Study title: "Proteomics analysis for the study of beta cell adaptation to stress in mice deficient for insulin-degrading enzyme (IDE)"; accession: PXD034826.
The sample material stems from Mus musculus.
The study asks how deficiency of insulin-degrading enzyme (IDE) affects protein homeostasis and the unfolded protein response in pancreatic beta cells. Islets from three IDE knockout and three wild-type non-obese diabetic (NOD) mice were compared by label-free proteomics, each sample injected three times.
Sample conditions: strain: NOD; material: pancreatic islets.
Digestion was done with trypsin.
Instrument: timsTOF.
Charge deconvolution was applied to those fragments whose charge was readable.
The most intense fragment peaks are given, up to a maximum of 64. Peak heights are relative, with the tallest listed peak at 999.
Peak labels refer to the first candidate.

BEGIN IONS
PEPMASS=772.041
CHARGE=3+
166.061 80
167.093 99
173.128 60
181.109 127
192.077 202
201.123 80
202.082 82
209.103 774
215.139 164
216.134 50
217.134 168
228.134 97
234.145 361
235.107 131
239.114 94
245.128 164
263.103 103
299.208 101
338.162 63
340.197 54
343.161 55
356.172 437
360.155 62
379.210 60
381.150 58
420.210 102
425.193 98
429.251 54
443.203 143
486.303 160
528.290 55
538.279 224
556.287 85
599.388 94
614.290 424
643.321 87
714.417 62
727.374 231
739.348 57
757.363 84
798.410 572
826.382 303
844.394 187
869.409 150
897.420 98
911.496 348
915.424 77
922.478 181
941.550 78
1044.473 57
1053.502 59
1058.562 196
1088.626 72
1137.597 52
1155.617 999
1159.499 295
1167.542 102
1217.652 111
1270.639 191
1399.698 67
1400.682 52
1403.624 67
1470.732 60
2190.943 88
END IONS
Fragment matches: y10 = 1155.617 | b2 = 209.103 | y7 = 798.410 | b3 = 356.172 | y5 = 614.290 | y2 = 234.145 | y8 = 911.496 | b8-H2O = 826.382 | b11 = 1159.499 | y6 = 727.374 | b5-H2O = 538.279 | y9 = 1058.562 | y11 = 1270.639 | b8 = 844.394 | int(PF-CO) = 217.134 | int(PF) = 245.128 | b4 = 443.203 | int(FS) = 235.107 | a2 = 181.109 | y4 = 420.210 | b4-H2O = 425.193 | b9-H2O = 897.420 | b6 = 643.321 | b5 = 556.287 | b7 = 757.363 | int(SN) = 202.082 | int(SI) = 201.123 | b9 = 915.424 | y12 = 1399.698 | b13 = 1403.624 | b3-H2O = 338.162 | int(DPF) = 360.155 | int(SI-CO) = 173.128 | int(AIH(cam)) = 379.210 | y13 = 1470.732 | y19^2 = 1053.502 | int(H(cam)AD) = 381.150 | b10 = 1044.473 | b7-H2O = 739.348 | a5 = 528.290 | int(PFIA) = 429.251 | y10-H2O = 1137.597 | y2-H2O = 216.134
Proposed sequence: AHFSISNSAEDPFIAIH(cam)ADSK, probability 0.75
Neutral mass: 2313.101 Da